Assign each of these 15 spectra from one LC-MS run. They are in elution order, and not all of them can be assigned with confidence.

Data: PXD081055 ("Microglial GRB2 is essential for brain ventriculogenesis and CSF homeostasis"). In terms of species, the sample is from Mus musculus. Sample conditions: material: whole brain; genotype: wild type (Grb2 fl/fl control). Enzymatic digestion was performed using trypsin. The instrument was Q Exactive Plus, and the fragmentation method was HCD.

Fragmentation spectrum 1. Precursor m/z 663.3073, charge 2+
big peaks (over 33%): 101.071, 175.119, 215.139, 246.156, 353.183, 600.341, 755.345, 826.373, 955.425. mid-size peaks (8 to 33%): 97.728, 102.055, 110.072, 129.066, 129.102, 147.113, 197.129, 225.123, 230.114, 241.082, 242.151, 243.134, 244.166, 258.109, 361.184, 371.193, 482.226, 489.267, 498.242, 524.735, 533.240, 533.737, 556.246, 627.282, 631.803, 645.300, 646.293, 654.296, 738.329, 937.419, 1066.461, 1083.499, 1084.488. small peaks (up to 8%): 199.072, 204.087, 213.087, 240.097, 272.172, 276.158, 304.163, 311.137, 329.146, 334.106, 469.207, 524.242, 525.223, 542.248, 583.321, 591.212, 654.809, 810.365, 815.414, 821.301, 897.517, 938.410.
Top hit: ELQEAQEHDAR, 99%
Chemical formula: C53H84N18O22
Precursor error: -0.5 ppm
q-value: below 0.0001
Measured neutral mass: 1324.600 Da
Labelled peaks:
101.071 immonium Q
102.055 a1
110.072 immonium H
175.119 y1
215.139 a2
225.123 b2-H2O
230.114 int QE-CO
240.097 int QE-H2O
242.151 int LQ
243.134 b2
246.156 y2
258.109 int QE
311.137 int QEA-H2O
329.146 int QEA
353.183 b3-H2O
361.184 y3
371.193 b3
469.207 y8-H2O++
482.226 b4-H2O
498.242 y4
533.240 y9-H2O++
533.737 y9-NH3++
542.248 y9++
627.282 y5
755.345 y6
810.365 b7-H2O
937.419 y8-H2O
955.425 y8
1066.461 y9-NH3

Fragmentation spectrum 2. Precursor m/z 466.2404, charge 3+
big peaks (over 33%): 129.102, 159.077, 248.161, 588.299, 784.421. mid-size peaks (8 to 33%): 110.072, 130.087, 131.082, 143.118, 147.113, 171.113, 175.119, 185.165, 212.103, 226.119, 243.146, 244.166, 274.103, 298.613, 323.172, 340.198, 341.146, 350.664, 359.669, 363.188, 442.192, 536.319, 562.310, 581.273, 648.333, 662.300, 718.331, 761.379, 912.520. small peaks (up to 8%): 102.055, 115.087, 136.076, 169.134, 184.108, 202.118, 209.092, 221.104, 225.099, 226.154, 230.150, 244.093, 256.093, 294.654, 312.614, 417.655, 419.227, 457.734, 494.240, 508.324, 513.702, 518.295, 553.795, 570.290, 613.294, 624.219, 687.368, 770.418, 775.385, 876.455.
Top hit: TGDPNKPVPQDTK, 99%
Chemical formula: C59H97N17O22
Precursor error: -0.0 ppm
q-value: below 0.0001
Measured neutral mass: 1395.699 Da
Labelled peaks:
129.102 y1-H2O
130.087 y1-NH3
131.082 a2
147.113 y1
159.077 b2
184.108 int PN-CO
212.103 int PN
226.119 int PQ
226.154 int KP
230.150 y2-H2O
243.146 int NK
244.093 int QD
248.161 y2
256.093 b3-H2O
274.103 b3
294.654 y5++
340.198 int PNK
341.146 int PQD
363.188 y3
442.192 int PQDT
536.319 int PNKPV
553.795 y10-NH3++
562.310 y10++
570.290 y5-H2O
588.299 y5
613.294 b6
648.333 y12++
687.368 y6
784.421 y7
912.520 y8

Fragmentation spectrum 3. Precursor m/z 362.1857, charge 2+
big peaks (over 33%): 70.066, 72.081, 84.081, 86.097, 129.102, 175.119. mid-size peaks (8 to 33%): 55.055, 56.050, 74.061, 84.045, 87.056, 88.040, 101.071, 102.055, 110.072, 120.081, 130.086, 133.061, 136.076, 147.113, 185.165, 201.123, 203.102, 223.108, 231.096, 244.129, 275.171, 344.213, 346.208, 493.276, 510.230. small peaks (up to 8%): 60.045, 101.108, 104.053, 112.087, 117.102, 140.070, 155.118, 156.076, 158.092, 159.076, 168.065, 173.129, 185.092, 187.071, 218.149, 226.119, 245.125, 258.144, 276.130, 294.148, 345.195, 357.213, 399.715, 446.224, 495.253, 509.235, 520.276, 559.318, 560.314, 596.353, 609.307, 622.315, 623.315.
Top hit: TEFAGAK, 99%
Chemical formula: C32H50N8O11
Precursor error: -4.2 ppm
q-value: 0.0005
Measured neutral mass: 722.357 Da
Labelled peaks:
74.061 a1
84.045 immonium E-H2O
84.081 immonium K-NH3
101.108 immonium K
102.055 immonium E
120.081 immonium F
129.102 y1-H2O
130.086 y1-NH3
147.113 y1
201.123 y2-NH3
203.102 a2
218.149 y2
231.096 b2
258.144 y3-NH3
275.171 y3
346.208 y4
493.276 y5
622.315 y6

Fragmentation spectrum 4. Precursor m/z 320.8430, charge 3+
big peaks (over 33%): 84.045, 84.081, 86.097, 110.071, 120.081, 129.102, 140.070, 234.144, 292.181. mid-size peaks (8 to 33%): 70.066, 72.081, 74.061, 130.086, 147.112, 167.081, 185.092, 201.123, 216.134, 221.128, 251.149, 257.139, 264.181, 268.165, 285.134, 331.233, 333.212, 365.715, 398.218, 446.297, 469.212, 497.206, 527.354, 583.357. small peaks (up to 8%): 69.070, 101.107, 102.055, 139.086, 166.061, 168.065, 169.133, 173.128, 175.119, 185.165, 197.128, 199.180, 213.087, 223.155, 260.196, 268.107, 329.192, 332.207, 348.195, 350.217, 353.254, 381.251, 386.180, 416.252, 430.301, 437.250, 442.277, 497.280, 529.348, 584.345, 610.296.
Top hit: ETFHLVSK, 99%
Chemical formula: C44H69N11O13
Precursor error: -0.5 ppm
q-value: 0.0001
Measured neutral mass: 959.507 Da
Labelled peaks:
72.081 immonium V
74.061 y1++
84.045 immonium E-H2O
84.081 immonium K-NH3
86.097 immonium L/I
101.107 immonium K
102.055 a1
110.071 immonium H
120.081 immonium F
129.102 y1-H2O
130.086 y1-NH3
147.112 y1
213.087 b2-H2O
216.134 y2-H2O
223.155 int HL-CO
234.144 y2
251.149 int HL
257.139 int FH-CO
285.134 int FH
292.181 y5++
333.212 y3
350.217 int HLV
365.715 y6++
386.180 int TFH
398.218 int FHL
437.250 int HLVS
446.297 y4
583.357 y5
610.296 b5-H2O

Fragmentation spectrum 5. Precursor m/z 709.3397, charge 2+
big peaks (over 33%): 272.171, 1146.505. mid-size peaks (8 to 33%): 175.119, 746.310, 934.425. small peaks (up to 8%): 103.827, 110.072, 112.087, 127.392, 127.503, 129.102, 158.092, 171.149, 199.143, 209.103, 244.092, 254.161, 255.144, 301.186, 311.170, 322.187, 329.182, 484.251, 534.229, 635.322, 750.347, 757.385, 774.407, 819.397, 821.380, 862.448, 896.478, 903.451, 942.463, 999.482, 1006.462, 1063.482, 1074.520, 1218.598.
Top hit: LTADFRDDPDPR, 90%
Chemical formula: C60H92N18O22
Precursor error: +1.1 ppm
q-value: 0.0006
Measured neutral mass: 1416.665 Da
Labelled peaks:
112.087 immonium R-NH3
158.092 y1-NH3
175.119 y1
254.161 y2-H2O
255.144 y2-NH3
272.171 y2
484.251 y4
534.229 int DFRD
819.397 b7
934.425 b8
1146.505 b10
Another precursor seems to contribute: ADGLGGQADLM(ox)AER (2+), giving b3 244.092, y5 635.322, y6 750.347, y7 821.380, y9 1006.462, y10 1063.482

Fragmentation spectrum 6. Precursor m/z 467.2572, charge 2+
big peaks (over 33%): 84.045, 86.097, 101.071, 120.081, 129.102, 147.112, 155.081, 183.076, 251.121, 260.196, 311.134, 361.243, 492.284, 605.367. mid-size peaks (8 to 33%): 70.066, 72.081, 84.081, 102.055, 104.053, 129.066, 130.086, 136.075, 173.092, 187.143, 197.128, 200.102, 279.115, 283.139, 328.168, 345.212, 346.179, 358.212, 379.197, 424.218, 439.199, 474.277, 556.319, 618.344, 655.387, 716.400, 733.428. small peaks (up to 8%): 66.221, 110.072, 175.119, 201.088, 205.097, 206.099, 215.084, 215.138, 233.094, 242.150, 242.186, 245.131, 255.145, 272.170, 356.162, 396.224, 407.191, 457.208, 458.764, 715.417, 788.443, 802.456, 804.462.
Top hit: EAQLMTLK, 99%
Chemical formula: C40H72N10O13S
Precursor error: -0.3 ppm
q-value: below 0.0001
Measured neutral mass: 932.500 Da
Labelled peaks:
84.045 immonium E-H2O
84.081 immonium K-NH3
86.097 immonium L/I
101.071 immonium Q
102.055 a1
104.053 immonium M
129.102 y1-H2O
130.086 y1-NH3
147.112 y1
173.092 a2
183.076 b2-H2O
187.143 int TL-CO
197.128 int TL-H2O
200.102 int AQ
201.088 b2
215.084 int MT-H2O
215.138 int TL
233.094 int MT
242.150 int QL
242.186 y2-H2O
245.131 int LM
260.196 y2
311.134 b3-H2O
328.168 int LMT-H2O
346.179 int LMT
358.212 y6-H2O++
361.243 y3
424.218 b4-H2O
474.277 y4-H2O
492.284 y4
605.367 y5
715.417 y6-H2O
716.400 y6-NH3
733.428 y6
804.462 y7

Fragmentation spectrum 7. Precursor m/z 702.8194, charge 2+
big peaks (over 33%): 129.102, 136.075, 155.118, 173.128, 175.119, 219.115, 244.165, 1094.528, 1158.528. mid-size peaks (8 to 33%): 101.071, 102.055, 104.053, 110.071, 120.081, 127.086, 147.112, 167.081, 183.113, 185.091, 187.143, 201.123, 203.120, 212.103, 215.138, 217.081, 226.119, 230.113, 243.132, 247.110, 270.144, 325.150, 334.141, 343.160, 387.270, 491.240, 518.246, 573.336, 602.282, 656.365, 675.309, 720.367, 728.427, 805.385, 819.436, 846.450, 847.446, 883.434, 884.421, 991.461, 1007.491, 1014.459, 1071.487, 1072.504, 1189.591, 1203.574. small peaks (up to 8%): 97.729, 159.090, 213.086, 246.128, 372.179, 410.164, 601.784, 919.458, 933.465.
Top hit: M(ox)VSGMYM(ox)GELVR, 99%
Chemical formula: C58H97N15O19S3
Precursor error: -0.3 ppm
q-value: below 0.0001
Measured neutral mass: 1403.624 Da
Labelled peaks:
102.055 immonium E
104.053 immonium M
136.075 immonium Y
175.119 y1
183.113 b2-CH4SO
219.115 a2
247.110 b2
270.144 b3-CH4SO
334.141 b3
387.270 y3
573.336 y5
720.367 y6
819.436 y7-CH4SO
883.434 y7
1007.491 y9-CH4SO
1014.459 y8
1071.487 y9
1094.528 y10-CH4SO
1158.528 y10

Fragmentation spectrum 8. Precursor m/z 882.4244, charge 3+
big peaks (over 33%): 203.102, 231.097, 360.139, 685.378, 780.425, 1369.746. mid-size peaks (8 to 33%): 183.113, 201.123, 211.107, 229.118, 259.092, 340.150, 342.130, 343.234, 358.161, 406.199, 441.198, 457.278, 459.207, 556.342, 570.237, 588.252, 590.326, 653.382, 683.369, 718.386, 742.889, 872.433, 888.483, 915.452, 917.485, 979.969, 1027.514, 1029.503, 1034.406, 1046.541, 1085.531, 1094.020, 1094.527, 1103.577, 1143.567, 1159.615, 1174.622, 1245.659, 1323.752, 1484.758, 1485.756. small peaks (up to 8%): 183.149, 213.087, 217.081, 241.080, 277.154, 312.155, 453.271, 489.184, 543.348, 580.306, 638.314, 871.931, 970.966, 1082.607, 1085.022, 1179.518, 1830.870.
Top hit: TEEVEVESEEDPILEHPPENPVK, 99%
Chemical formula: C114H177N27O45
Precursor error: +4.6 ppm
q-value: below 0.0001
Measured neutral mass: 2644.251 Da
Labelled peaks:
201.123 int EV-CO
203.102 a2
211.107 int EV-H2O
213.087 b2-H2O
217.081 int ES
229.118 int EV
231.097 b2
241.080 int EE-H2O
259.092 int EE
340.150 int EEV-H2O
342.130 b3-H2O
343.234 y3
358.161 int EEV
360.139 b3
441.198 b4-H2O
453.271 int PILE
457.278 y4
459.207 b4
570.237 b5-H2O
580.306 y10++
588.252 b5
590.326 int PILEH
683.369 y6
685.378 y12++
742.889 y13++
780.425 y7
871.931 y15++
872.433 y15++ M+1
915.452 y16++
917.485 y8
970.966 y17-H2O++
979.969 y17++
1029.503 y18++
1046.541 y9
1085.022 y19-H2O++
1085.531 y19-H2O++ M+1
1094.020 y19++
1094.527 y19++ M+1
1143.567 y20++
1159.615 y10
1369.746 y12
1484.758 y13
1485.756 y13 M+1

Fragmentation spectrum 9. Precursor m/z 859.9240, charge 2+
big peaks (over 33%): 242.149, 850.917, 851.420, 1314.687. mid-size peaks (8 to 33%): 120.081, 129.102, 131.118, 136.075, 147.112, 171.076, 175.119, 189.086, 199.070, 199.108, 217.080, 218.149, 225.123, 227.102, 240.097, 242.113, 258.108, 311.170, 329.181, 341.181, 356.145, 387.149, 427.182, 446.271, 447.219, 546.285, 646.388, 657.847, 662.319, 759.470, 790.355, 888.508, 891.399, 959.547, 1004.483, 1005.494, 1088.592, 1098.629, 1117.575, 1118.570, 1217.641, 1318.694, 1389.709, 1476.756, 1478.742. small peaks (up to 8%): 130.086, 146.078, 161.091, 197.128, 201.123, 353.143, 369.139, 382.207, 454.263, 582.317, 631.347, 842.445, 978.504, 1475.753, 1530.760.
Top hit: STSEPEEAELSLSLAR, 99%
Chemical formula: C71H119N19O30
Precursor error: -2.1 ppm
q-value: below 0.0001
Measured neutral mass: 1717.833 Da
Labelled peaks:
161.091 a2
171.076 b2-H2O
175.119 y1
189.086 b2
199.070 int SE-H2O
199.108 int EP-CO
201.123 int LS
217.080 int SE
227.102 int EP
258.108 b3-H2O
356.145 int EPE
387.149 b4-H2O
427.182 int PEEA
446.271 y4
646.388 y6
657.847 y12++
759.470 y7
850.917 prec-H2O++
851.420 prec-H2O++ M+1
888.508 y8
959.547 y9
1088.592 y10
1217.641 y11
1314.687 y12
1530.760 y14

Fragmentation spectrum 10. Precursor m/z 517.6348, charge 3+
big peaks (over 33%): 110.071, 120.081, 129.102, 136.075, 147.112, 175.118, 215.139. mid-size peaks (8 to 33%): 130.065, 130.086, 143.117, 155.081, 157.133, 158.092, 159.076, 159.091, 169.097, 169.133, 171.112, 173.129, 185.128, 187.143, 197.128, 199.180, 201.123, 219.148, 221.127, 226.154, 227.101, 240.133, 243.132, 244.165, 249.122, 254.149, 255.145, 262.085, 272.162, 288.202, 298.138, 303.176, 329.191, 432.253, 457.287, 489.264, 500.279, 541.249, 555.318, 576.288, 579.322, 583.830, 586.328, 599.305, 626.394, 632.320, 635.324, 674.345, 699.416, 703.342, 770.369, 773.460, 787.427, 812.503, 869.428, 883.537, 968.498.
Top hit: LGTIGPEALLEKPGR, 99%
Chemical formula: C69H119N19O21
Precursor error: -0.1 ppm
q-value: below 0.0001
Measured neutral mass: 1549.883 Da
Labelled peaks:
143.117 a2
158.092 y1-NH3
171.112 b2
175.118 y1
244.165 a3
254.149 b3-H2O
272.162 b3
298.138 int PEA
329.191 y3
457.287 y4
555.318 y10++
583.830 y11++
586.328 y5
699.416 y6
812.503 y7
883.537 y8

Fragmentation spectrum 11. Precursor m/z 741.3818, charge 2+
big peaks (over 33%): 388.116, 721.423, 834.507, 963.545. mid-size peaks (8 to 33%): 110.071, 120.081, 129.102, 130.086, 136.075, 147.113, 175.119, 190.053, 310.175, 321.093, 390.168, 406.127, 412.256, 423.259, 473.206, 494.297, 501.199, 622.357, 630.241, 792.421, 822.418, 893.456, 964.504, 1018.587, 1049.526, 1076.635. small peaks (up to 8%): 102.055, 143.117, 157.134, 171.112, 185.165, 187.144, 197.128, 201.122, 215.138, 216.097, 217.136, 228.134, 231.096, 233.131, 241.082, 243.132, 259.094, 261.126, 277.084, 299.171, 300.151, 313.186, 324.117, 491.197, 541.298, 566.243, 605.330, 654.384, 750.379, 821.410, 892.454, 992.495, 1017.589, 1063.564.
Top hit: EEM(ox)LEIVQAIYK, 99%
Chemical formula: C66H108N14O22S
Precursor error: +0.5 ppm
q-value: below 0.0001
Measured neutral mass: 1480.749 Da
Labelled peaks:
102.055 a1
129.102 y1-H2O
130.086 y1-NH3
136.075 immonium Y
147.113 y1
215.138 int LE-CO
228.134 int VQ
231.096 a2
233.131 int M(ox)L-CO
241.082 b2-H2O
243.132 int LE
259.094 b2
261.126 int M(ox)L
277.084 int EM(ox)
299.171 int VQA
310.175 y2
313.186 int QAI
388.116 b3-H2O
390.168 int EM(ox)L
406.127 b3
412.256 int IVQA
423.259 y3
494.297 y4
501.199 b4-H2O
605.330 y5-NH3
622.357 y5
630.241 b5-H2O
721.423 y6
834.507 y7
963.545 y8
1076.635 y9

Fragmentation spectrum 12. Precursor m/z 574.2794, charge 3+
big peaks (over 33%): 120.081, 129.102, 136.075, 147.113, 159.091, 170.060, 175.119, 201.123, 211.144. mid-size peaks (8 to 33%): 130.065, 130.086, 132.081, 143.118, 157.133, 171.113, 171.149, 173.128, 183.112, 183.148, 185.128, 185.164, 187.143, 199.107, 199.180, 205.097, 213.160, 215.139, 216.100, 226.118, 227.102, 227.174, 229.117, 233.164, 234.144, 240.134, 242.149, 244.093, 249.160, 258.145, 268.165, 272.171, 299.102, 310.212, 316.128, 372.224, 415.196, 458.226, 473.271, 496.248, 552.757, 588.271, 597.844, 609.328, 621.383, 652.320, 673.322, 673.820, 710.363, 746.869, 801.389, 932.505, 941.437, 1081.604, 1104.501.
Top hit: DLFGLASSEHDLSMAK, 90%
Chemical formula: C74H117N19O26S
Precursor error: +1.5 ppm
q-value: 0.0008
Measured neutral mass: 1719.816 Da
Labelled peaks:
120.081 immonium F
129.102 y1-H2O
130.086 y1-NH3
147.113 y1
201.123 a2
229.117 b2
242.149 int GLA
415.196 b4-H2O
552.757 y10++
588.271 y11++
673.322 y13++
673.820 y13++ M+1
746.869 y14++
801.389 y7
1104.501 y10

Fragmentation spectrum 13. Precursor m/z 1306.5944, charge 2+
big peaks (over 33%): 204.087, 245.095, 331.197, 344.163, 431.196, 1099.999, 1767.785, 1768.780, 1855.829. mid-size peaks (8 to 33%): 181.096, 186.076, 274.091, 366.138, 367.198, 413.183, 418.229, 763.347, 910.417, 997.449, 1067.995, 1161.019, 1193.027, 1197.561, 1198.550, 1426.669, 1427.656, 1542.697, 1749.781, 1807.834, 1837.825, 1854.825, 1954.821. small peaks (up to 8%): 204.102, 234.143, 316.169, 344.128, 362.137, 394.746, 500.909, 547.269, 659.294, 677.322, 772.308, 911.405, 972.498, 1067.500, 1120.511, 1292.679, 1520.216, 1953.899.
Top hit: DLWPM(ox)VSPEDTQSLSFSEESPSK, 80%; alternatively DLW(ox)PMVSPEDTQSLSFSEESPSK, 20%
The doubt is over which residue is modified.
Measured neutral mass: 2611.174 Da
Labelled peaks (best match):
234.143 y2
331.197 y3
344.163 int PM(ox)V
418.229 y4
431.196 int PM(ox)VS
547.269 y5
659.294 b5
763.347 y7
910.417 y8
997.449 y9
1197.561 y11
1426.669 y13
1749.781 y16-H2O
1767.785 y16
1768.780 y16 M+1
1854.825 y17
1855.829 y17 M+1
1953.899 y18

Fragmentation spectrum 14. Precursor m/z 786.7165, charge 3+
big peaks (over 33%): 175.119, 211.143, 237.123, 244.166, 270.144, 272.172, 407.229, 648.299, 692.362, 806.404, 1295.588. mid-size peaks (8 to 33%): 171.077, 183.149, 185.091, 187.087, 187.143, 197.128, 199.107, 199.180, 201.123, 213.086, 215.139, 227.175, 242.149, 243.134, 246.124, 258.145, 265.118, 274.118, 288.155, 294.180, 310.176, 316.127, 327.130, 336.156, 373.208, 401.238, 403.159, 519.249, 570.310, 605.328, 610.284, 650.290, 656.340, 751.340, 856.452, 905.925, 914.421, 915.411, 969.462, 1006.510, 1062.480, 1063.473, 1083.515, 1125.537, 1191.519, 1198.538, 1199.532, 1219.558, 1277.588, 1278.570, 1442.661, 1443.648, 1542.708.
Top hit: TSVLLSWEFPDNYNSPTPYK, 99%
Chemical formula: C110H156N24O34
Precursor error: +2.6 ppm
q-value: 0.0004
Measured neutral mass: 2357.128 Da
Labelled peaks:
171.077 b2-H2O
270.144 b3-H2O
288.155 b3
310.176 y2
327.130 int PDN
401.238 b4
403.159 int SWE
407.229 y3
605.328 y5
648.299 y11++
692.362 y6
806.404 y7
969.462 y8
1083.515 y9
1198.538 y10
1199.532 y10 M+1
1277.588 y11-H2O
1278.570 y11-NH3
1295.588 y11
1442.661 y12

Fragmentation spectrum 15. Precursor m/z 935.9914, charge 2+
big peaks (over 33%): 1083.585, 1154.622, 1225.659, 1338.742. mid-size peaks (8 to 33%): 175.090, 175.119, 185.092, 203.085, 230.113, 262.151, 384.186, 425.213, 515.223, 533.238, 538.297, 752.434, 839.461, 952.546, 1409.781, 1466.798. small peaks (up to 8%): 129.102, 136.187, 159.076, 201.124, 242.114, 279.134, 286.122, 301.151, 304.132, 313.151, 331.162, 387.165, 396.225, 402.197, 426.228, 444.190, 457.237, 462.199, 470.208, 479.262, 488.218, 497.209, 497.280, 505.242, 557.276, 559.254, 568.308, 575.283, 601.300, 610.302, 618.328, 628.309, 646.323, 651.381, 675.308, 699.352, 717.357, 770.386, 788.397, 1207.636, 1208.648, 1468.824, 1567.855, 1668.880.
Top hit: AMTTGAIAAMLSTILYSR, 99%
Chemical formula: C81H139N21O25S2
Precursor error: -0.5 ppm
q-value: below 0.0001
Measured neutral mass: 1869.968 Da
Labelled peaks:
159.076 int TG
175.090 a2
175.119 y1
201.124 int LS
203.085 b2
230.113 int TGA
262.151 y2
286.122 b3-H2O
304.132 b3
331.162 int TTGA
387.165 b4-H2O
425.213 y3
444.190 b5-H2O
462.199 b5
505.242 a6
515.223 b6-H2O
533.238 b6
538.297 y4
618.328 a7
628.309 b7-H2O
646.323 b7
651.381 y5
699.352 b8-H2O
717.357 b8
752.434 y6
770.386 b9-H2O
788.397 b9
839.461 y7
952.546 y8
1083.585 y9
1154.622 y10
1225.659 y11
1338.742 y12
1409.781 y13
1466.798 y14
1567.855 y15